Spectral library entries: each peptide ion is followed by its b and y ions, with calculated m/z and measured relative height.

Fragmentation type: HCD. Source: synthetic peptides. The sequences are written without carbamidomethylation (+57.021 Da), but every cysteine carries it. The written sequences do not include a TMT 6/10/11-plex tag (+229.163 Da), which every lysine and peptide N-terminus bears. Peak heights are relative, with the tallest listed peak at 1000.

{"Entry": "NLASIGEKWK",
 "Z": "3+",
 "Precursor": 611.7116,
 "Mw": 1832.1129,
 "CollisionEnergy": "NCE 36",
 "ms2": [[1376.830, 100, "y8"], [1305.793, 200, "y7"], [1218.761, 150, "y6"], [1105.677, 300, "y5"], [1048.656, 100, "y4"], [919.613, 100, "y3"], [914.514, 350, "b7"], [785.472, 200, "b6"], [745.461, 700, "y9^2+"], [729.429, 350, "b9^2+"], [728.450, 300, "b5"], [688.919, 950, "y8^2+"], [653.400, 600, "y7^2+"], [636.390, 500, "b8^2+"], [615.366, 650, "b4"], [609.884, 350, "y6^2+"], [562.355, 700, "y2"], [553.342, 700, "y5^2+"], [528.334, 600, "b3"], [524.831, 100, "y4^2+"], [460.310, 750, "y3^2+"], [457.297, 750, "b2"], [376.276, 1000, "y1"], [344.213, 1000, "b1"]]}

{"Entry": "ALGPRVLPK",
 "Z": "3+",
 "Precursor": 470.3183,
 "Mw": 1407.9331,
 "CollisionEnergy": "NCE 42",
 "ms2": [[823.535, 10, "b6"], [685.481, 50, "y4"], [586.413, 130, "y3"], [554.874, 40, "y8^2+"], [517.340, 10, "b8^2+"], [498.332, 40, "y7^2+"], [473.328, 1000, "y2"], [471.313, 460, "b3"], [469.821, 30, "y6^2+"], [468.813, 60, "b7^2+"], [421.295, 10, "y5^2+"], [414.291, 270, "b2"], [412.271, 50, "b6^2+"], [376.276, 290, "y1"], [362.737, 270, "b5^2+"], [301.207, 240, "b1"], [237.168, 90, "y2^2+"]]}

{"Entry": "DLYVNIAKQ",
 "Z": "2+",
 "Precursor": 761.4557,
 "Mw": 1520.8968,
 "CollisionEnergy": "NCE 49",
 "ms2": [[947.540, 10, "b6"], [834.456, 90, "b5"], [802.498, 10, "y5"], [720.413, 90, "b4"], [688.456, 10, "y4"], [621.345, 290, "b3"], [575.371, 50, "y3"], [504.334, 50, "y2"], [458.281, 410, "b2"], [345.197, 1000, "b1"], [147.076, 10, "y1"]]}

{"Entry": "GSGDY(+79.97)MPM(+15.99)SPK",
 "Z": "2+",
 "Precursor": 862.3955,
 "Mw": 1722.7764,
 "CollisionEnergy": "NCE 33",
 "ms2": [[1350.567, 10, "y9"], [1251.462, 30, "b9"], [1178.519, 50, "y7"], [1164.430, 50, "b8"], [1017.395, 30, "b7"], [935.489, 30, "y6"], [920.342, 340, "b6"], [804.449, 290, "y5"], [789.302, 150, "b5"], [707.396, 10, "y4"], [560.361, 350, "y3"], [546.272, 590, "b4"], [473.328, 1000, "y2"], [431.245, 70, "b3"], [402.728, 10, "y5^2+"], [376.276, 160, "y1"], [374.224, 130, "b2"], [287.192, 140, "b1"]]}